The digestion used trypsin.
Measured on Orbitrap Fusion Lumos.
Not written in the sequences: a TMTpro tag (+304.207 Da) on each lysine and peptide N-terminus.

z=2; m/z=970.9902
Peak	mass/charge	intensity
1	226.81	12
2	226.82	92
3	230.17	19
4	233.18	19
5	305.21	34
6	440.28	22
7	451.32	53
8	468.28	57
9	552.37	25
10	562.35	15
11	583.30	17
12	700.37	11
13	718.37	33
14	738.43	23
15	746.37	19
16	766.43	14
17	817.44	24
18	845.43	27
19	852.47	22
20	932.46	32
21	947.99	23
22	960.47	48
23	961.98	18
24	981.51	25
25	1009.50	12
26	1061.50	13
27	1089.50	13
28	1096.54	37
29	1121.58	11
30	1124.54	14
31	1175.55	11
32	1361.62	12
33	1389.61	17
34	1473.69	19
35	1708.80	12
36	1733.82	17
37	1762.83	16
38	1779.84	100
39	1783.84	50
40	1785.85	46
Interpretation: YS(+27.99)YVDENGETK
Estimated probability: 0.90
Lower-ranked matches: n/a
Formula: C73[13C]14H131N15[15N]4O30
Precursor mass error: -0.1 ppm
Backbone bonds with an ion: 9 of 10
Observed mass: 1939.966 Da
Identified fragments:
b1 468.28
y1 451.32
b5 960.47
y7 1096.54
whole tag 305.21
a3 718.37
a5 932.46
b4 845.43
y6 981.51
y2 552.37
a4 817.44
y4 738.43
a1 440.28
y5 852.47
y10 1473.69
b3 746.37
precursor-H2O^2+ 961.98
b9 1389.61
b2 583.30
a6 1061.50
b6 1089.50
a9 1361.62